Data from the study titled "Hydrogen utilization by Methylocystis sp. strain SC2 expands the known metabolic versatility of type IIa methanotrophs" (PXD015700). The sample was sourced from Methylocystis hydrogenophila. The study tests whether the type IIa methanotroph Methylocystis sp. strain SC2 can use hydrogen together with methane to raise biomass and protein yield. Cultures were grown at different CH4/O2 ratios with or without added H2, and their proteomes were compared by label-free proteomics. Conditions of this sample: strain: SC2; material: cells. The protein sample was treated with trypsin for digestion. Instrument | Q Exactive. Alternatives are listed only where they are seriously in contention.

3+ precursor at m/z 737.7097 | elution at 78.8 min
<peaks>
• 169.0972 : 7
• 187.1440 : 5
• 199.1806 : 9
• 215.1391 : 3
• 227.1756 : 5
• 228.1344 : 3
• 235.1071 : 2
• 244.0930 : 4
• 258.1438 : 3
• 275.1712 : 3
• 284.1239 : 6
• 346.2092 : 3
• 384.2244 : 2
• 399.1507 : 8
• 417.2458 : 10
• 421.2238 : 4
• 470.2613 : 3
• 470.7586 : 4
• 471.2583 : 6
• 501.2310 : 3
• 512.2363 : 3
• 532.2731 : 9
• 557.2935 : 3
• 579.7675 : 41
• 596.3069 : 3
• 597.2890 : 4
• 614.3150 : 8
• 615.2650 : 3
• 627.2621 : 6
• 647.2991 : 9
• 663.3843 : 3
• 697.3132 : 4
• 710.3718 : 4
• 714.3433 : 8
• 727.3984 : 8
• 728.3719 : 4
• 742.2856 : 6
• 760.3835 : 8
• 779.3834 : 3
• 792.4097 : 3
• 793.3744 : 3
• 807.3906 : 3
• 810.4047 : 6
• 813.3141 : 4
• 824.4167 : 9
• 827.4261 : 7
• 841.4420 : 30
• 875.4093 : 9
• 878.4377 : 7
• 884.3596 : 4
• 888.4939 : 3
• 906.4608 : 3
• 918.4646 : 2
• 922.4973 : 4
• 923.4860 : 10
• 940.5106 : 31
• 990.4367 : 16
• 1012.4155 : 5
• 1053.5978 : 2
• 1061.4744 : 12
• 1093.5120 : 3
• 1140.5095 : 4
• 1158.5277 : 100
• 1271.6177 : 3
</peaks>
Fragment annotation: 169.0972 int PA, 199.1806 a2, 227.1756 b2, 228.1344 int IN, 244.0930 int NE, 258.1438 y2-NH3, 275.1712 y2, 284.1239 int PAD, 346.2092 y3, 384.2244 int GLNV, 399.1507 int PADD, 417.2458 y4, 470.2613 b4, 512.2363 int PADDL, 532.2731 y5, 557.2935 b5, 579.7675 y11^2+, 596.3069 b6-H2O, 597.2890 b6-NH3, 614.3150 b6, 627.2621 int PADDLD, 647.2991 y6, 710.3718 b7-NH3, 727.3984 b7, 760.3835 y7, 824.4167 b8-NH3, 841.4420 b8, 875.4093 y8, 922.4973 b9-H2O, 923.4860 b9-NH3, 940.5106 b9, 990.4367 y9, 1053.5978 b10, 1061.4744 y10, 1140.5095 y11-H2O, 1158.5277 y11, 1271.6177 y12
Peptide: IINESGLNVIPADDLDDAAQK (almost certain)
Precursor error: +0.3 ppm
Backbone bonds with an ion: 17 of 20
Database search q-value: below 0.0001
Measured neutral mass: 2210.107 Da